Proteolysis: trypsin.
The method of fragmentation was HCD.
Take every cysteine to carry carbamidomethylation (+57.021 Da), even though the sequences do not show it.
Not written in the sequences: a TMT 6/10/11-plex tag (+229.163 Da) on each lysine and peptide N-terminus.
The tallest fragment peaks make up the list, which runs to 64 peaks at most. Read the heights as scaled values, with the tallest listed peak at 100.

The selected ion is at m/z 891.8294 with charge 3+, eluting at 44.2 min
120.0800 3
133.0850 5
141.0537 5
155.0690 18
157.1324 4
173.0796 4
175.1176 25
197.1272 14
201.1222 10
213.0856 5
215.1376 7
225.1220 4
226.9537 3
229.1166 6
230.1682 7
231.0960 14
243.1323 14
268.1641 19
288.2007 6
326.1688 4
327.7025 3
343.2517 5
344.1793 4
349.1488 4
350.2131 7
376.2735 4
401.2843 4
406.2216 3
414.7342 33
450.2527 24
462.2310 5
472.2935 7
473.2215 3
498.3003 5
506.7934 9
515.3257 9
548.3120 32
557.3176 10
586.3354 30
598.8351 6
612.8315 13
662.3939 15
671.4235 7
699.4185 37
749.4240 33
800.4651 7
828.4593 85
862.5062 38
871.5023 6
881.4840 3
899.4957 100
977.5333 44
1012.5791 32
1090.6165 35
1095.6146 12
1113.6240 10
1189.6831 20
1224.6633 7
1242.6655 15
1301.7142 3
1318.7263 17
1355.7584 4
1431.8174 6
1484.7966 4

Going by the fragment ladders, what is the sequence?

The 3+ precursor ion, m/z 891.8294, has neutral mass 2672.466 Da.

We read the y series from the C-terminus, starting from water plus a proton (19.018):
y1 175.1176: +156.0998 = R
y2 288.2007: +113.0831 = L/I
y3 401.2843: +113.0836 = L/I
y4 515.3257: +114.0414 = N
y5 662.3939: +147.0682 = F
y6 749.4240: +87.0301 = S
y7 862.5062: +113.0822 = L/I
y8 977.5333: +115.0271 = D
y9 1090.6165: +113.0832 = L/I
y10 1189.6831: +99.0666 = V
y11 1318.7263: +129.0432 = E
y12 1431.8174: +113.0911 = L/I
MH+ minus the last y ion: 1241.66 = an unresolved gap

The b-ion series, read from the N-terminus, with a start of 1.007 (one proton):
b1 343.2517: +342.2444 = L/I with the terminal +229.16
b2 472.2935: +129.0418 = E
b3 586.3354: +114.0419 = N
b4 699.4185: +113.0831 = L/I
b5 828.4593: +129.0408 = E
b6 899.4957: +71.0364 = A
b7 1012.5791: +113.0834 = L/I
b8 1113.6240: +101.0449 = T
b9 1242.6655: +129.0415 = E
b10 1355.7584: +113.0929 = L/I
b11 1484.7966: +129.0382 = E

Matched to IENLEALTELEVLDISFNLLR, 2672.484 Da calc. The masses do not tell L from I, so that choice is not read from the ladders.

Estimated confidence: 99%
Ions assigned: 899.4957 = b6, 828.4593 = b5, 977.5333 = y8, 862.5062 = y7, 699.4185 = b4, 1090.6165 = y9, 749.4240 = y6, 1012.5791 = b7, 586.3354 = b3, 175.1176 = y1, 1189.6831 = y10, 1318.7263 = y11, 662.3939 = y5, 1242.6655 = b9, 243.1323 = int LE, 197.1272 = int LT-H2O, 231.0960 = int TE, 1095.6146 = b8-H2O, 201.1222 = int IS, 1113.6240 = b8, 515.3257 = y4, 472.2935 = b2, 215.1376 = int LT, 671.4235 = a4, 230.1682 = cleaved tag, 1224.6633 = b9-H2O, 800.4651 = a5, 229.1166 = int EV, 288.2007 = y2, 1431.8174 = y12, 871.5023 = a6, 213.0856 = int TE-H2O, 343.2517 = b1, 498.3003 = y4-NH3, 462.2310 = int ISFN, 344.1793 = int LTE, 401.2843 = y3, 349.1488 = int SFN, 225.1220 = int LE-H2O, 1484.7966 = b11, 326.1688 = int LTE-H2O, 1355.7584 = b10, 881.4840 = b6-H2O, 473.2215 = int TELE, 120.0800 = imm(F)